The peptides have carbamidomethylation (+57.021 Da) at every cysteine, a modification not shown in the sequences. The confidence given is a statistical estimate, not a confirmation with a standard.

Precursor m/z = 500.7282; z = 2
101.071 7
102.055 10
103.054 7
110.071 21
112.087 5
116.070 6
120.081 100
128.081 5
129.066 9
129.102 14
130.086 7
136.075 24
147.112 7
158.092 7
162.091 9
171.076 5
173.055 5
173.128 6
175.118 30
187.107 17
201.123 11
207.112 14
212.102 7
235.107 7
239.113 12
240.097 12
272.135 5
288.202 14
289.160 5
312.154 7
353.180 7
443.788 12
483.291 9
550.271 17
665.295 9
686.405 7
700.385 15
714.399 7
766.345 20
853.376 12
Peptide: FSTDNFNR
Confidence: 99%
Other possibilities: -
Formula: C43H61N13O15; Matched intensity: 45%; Cleavages seen: 6 of 7; Order taken from the database: N5-F6
Peaks accounted for: R-NH3 immonium at 112.087, F immonium at 120.081, y1-NH3 at 158.092, y1 at 175.118, a2 at 207.112, b2 at 235.107, y2-NH3 at 272.135, y2 at 289.160, y4 at 550.271, y5 at 665.295, y6 at 766.345, y7 at 853.376

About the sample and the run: The sample was prepared from Brugia malayi. Experimental condition: material: microfilariae; time: microfilariae; treatment: PNGase F deglycosylation in 18O water; extract: total tryptic peptides (no enrichment). Protease used: trypsin. For these measurements the instrument was Q Exactive and fragmentation was done by HCD.